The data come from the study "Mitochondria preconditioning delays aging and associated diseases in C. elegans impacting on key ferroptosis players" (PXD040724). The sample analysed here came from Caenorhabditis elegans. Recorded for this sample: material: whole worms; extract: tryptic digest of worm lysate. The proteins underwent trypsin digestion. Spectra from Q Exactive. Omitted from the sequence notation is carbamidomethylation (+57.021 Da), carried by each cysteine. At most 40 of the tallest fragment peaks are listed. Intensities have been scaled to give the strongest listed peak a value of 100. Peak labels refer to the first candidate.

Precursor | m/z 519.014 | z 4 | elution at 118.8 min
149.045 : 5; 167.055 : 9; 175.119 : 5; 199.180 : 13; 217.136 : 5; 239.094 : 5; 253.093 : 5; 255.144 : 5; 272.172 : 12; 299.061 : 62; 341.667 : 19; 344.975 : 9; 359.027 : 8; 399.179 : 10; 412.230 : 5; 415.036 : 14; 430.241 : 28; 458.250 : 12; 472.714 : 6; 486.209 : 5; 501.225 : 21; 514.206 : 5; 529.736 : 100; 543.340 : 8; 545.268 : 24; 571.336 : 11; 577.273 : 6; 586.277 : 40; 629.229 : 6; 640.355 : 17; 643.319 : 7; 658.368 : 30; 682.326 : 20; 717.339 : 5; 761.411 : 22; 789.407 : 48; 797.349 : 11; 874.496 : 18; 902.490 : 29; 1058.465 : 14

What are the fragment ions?
m/z 175.119: y1
m/z 253.093: internal DH
m/z 255.144: y2-NH3
m/z 272.172: y2
m/z 341.667: y6 2+
m/z 399.179: y7 2+
m/z 412.230: y4-H2O
m/z 430.241: y4
m/z 458.250: b4
m/z 472.714: y8 2+
m/z 501.225: y9 2+
m/z 529.736: y10 2+
m/z 543.340: a5
m/z 545.268: y5
m/z 571.336: b5
m/z 577.273: y11-H2O 2+
m/z 586.277: y11 2+
m/z 640.355: b6-H2O
m/z 658.368: b6
m/z 682.326: y6
m/z 761.411: a7
m/z 789.407: b7
m/z 797.349: y7
m/z 874.496: a8
m/z 902.490: b8
m/z 1058.465: y10

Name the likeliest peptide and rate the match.
RPFGISMLIGGFDHDGTPR, 0.99

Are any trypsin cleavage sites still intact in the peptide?
None present.